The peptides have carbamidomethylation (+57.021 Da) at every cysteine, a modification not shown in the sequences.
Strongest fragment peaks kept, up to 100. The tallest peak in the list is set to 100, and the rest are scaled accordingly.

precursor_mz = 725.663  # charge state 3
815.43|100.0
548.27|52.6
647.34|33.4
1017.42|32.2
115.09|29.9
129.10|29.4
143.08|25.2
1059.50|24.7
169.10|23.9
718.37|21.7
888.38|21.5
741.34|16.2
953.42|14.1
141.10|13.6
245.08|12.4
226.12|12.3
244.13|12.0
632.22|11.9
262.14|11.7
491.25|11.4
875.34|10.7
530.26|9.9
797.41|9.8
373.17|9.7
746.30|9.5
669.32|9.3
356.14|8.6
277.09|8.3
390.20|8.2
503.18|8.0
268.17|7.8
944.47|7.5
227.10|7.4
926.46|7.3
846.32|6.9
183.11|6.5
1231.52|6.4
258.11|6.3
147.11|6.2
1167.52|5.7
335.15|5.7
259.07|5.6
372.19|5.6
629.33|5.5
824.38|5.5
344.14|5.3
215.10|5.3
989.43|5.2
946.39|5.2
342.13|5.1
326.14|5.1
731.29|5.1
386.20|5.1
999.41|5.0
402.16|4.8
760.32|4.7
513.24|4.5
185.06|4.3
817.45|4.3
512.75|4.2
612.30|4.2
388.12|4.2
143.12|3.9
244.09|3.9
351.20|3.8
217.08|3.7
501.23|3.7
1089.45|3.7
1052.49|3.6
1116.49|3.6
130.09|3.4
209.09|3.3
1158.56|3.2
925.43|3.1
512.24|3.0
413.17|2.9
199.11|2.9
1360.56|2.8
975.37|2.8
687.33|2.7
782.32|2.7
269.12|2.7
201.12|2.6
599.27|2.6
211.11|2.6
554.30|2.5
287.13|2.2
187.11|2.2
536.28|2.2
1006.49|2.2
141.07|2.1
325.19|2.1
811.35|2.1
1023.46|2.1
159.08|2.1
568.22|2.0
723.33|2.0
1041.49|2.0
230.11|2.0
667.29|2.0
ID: AADKPEEM(+15.99)EVDEPAVGTQDK
P(correct): 0.99
Alternative assignments: none
Formula: C89H143N23O38S
Monoisotopic mass: 2173.9685 Da
Matched intensity: 83%
Bonds covered: 17 of 19
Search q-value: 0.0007
Observed mass: 2173.967 Da
Order taken from the database: P5-E6
Assignments: 147.11 -> y1 | 262.14 -> y2 | 390.20 -> y3 | 491.25 -> y4 | 548.27 -> y5 | 647.34 -> y6 | 718.37 -> y7 | 815.43 -> y8 | 944.47 -> y9 | 1059.50 -> y10 | 530.26 -> y10^2 | 1158.56 -> y11 | 143.08 -> b2 | 258.11 -> b3 | 386.20 -> b4 | 612.30 -> b6 | 741.34 -> b7 | 888.38 -> b8 | 1017.42 -> b9 | 1116.49 -> b10 | 1231.52 -> b11 | 1360.56 -> b12 | 129.10 -> y1-H2O | 130.09 -> y1-NH3 | 244.13 -> y2-H2O | 372.19 -> y3-H2O | 373.17 -> y3-NH3 | 629.33 -> y6-H2O | 797.41 -> y8-H2O | 926.46 -> y9-H2O | 1041.49 -> y10-H2O | 723.33 -> b7-H2O | 824.38 -> b8-CH4SO | 953.42 -> b9-CH4SO | 999.41 -> b9-H2O | 1052.49 -> b10-CH4SO | 1167.52 -> b11-CH4SO | 115.09 -> a2 | 230.11 -> a3 | 989.43 -> a9 | 141.07 -> int GT-H2O | 141.10 -> int PA-CO | 159.08 -> int GT | 169.10 -> int PA | 187.11 -> int VD-CO | 199.11 -> int PE-CO | 209.09 -> int PE-H2O | 215.10 -> int VD | 217.08 -> int DE-CO | 227.10 -> int PE | 244.09 -> int QD | 245.08 -> int DE | 259.07 -> int EM(+15.99)-H2O | 268.17 -> int PAV | 269.12 -> int GTQ-H2O | 277.09 -> int EM(+15.99) | 287.13 -> int GTQ | 325.19 -> int PAVG | 342.13 -> int DEP | 356.14 -> int PEE | 402.16 -> int GTQD | 413.17 -> int DEPA | 503.18 -> int PEEM(+15.99) | 554.30 -> int PAVGTQ | 632.22 -> int PEEM(+15.99)E | 731.29 -> int PEEM(+15.99)EV

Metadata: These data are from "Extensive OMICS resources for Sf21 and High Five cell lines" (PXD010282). The study covers Spodoptera frugiperda and Trichoplusia ni. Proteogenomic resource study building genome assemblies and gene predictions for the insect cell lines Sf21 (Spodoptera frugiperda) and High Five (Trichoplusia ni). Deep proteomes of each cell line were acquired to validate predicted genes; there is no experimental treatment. Sample details: strain: Sf21; material: cells; extract: tryptic peptides, high pH reversed-phase prefractionated; method: MaxQuant Andromeda peak list, HCD FTMS. Enzyme used for proteolysis: trypsin. Charge deconvolution was applied to those fragments whose charge was readable.